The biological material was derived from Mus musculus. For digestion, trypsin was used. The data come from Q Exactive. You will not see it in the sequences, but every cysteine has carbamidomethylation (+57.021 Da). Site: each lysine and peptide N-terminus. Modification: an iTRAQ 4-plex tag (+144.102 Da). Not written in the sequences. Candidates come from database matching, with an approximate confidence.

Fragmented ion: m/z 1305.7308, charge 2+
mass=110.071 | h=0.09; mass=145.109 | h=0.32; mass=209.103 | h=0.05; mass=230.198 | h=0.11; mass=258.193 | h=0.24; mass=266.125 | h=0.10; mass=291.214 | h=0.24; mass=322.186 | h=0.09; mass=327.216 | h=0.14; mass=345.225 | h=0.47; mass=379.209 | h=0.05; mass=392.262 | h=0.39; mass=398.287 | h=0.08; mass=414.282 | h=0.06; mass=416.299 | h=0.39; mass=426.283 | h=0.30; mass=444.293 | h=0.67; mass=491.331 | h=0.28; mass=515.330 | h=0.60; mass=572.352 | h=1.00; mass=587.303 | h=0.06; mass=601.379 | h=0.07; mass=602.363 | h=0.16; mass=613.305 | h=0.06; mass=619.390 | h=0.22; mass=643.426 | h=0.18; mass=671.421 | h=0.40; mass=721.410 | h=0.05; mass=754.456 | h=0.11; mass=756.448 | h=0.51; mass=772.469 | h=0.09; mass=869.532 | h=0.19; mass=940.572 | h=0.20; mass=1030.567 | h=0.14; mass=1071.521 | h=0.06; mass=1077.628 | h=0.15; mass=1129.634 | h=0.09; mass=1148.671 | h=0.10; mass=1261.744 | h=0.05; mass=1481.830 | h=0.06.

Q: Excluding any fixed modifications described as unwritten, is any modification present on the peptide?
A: Nope.

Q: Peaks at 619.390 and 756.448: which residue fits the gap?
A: Here the gap is 137.058, a match for histidine (H) with its residue mass of 137.059.

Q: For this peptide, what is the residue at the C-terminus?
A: Lysine (K).

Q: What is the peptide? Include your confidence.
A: ISVAGVTSGNVGYLAHAIHQVTK
How sure: 99%

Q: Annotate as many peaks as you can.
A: b5 572.352; b3 444.293; b4 515.330; y5 756.448; b2 345.225; b6 671.421; y2 392.262; a3 416.299; intact tag 145.109; b3-H2O 426.283; y3 491.331; b1 258.193; y1 291.214; y4 619.390; y7 940.572; y6 869.532; a6 643.426; y4-NH3 602.363; y8 1077.628; b10 1030.567; b2-H2O 327.216; b7-H2O 754.456; a1 230.198; internal HQ 266.125; y9 1148.671; b7 772.469; b11 1129.634; internal LAH 322.186; Imm-H 110.071; y4-H2O 601.379; y12 1481.830; internal IHQ 379.209; y10 1261.744; internal AH 209.103

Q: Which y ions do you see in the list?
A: y1, y2, y3, y4, y5, y6, y7, y8, y9, y10 and y12.

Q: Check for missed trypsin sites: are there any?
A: No missed sites.